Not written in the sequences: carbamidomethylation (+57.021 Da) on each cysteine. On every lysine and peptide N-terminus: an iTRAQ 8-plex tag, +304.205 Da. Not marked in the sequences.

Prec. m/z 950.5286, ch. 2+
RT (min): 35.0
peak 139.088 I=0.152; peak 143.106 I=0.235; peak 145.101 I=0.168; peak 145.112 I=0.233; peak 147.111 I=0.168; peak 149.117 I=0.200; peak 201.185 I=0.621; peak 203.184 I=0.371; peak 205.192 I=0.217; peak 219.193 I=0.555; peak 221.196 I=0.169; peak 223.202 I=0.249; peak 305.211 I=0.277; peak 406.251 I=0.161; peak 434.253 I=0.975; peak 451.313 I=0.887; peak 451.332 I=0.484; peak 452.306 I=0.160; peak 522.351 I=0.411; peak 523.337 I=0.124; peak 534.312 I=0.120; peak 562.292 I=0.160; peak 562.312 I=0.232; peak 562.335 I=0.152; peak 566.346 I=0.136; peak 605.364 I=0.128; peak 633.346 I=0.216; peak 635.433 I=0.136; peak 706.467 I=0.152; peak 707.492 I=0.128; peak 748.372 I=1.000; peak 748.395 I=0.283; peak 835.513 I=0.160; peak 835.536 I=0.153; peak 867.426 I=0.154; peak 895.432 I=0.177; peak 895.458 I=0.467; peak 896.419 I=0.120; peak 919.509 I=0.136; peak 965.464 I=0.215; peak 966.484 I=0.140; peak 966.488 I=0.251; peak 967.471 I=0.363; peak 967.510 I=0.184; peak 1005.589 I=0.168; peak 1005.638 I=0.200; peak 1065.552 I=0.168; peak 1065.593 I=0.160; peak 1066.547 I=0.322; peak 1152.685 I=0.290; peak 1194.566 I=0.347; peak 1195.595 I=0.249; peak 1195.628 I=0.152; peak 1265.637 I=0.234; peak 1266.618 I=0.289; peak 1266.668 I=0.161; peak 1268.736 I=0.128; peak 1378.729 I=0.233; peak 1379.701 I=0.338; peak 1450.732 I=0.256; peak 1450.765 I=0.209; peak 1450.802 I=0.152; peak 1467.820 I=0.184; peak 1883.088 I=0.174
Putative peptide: EQADFAVEALAK
Estimated probability: 99%
Modifications: only the fixed ones; Monoisotopic mass: 1899.0563 Da; Intensity explained: 42%; Cleavages seen: 11 of 11
Explained peaks:
m/z 305.211: whole tag
m/z 406.251: a1
m/z 434.253: b1
m/z 451.313: y1
m/z 522.351: y2
m/z 534.312: a2
m/z 562.312: b2
m/z 605.364: a3
m/z 633.346: b3
m/z 635.433: y3
m/z 706.467: y4
m/z 748.372: b4
m/z 835.513: y5
m/z 895.458: b5
m/z 966.484: b6
m/z 1005.638: y7
m/z 1065.552: b7
m/z 1152.685: y8
m/z 1194.566: b8
m/z 1265.637: b9
m/z 1378.729: b10

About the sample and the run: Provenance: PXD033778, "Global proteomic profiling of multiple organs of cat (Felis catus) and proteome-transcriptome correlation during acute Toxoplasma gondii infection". The sample material stems from Felis catus. Sample details: time: 7 days post-infection. Digestion: trypsin. Analysis was carried out on TripleTOF 5600.